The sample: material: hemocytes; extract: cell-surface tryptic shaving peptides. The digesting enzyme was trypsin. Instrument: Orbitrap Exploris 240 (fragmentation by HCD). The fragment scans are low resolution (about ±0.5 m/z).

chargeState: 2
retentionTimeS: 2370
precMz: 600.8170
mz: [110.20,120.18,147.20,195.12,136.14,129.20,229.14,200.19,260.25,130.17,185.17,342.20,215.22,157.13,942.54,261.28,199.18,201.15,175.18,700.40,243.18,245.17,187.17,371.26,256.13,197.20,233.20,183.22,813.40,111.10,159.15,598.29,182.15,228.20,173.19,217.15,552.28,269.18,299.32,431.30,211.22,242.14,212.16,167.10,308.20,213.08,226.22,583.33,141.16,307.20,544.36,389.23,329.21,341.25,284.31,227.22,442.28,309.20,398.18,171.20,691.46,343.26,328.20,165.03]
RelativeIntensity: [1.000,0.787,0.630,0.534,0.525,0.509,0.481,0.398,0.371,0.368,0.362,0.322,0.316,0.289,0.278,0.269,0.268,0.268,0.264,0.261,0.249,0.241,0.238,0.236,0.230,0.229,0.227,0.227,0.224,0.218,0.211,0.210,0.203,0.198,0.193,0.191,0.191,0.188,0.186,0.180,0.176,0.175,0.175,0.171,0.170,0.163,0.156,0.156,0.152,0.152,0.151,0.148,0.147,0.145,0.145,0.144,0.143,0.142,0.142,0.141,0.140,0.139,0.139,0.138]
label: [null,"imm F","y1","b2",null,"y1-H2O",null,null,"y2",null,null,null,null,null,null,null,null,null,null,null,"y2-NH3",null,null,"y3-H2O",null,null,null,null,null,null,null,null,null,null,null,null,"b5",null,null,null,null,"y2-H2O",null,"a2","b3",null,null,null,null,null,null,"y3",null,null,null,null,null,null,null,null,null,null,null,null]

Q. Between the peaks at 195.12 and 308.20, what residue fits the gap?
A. The distance between the peaks is 113.08, which fits the residue mass of leucine or isoleucine (L/I), 113.08.

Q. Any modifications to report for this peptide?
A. None.

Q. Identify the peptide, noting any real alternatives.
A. HGIEDFLEIK
Confidence: 0.99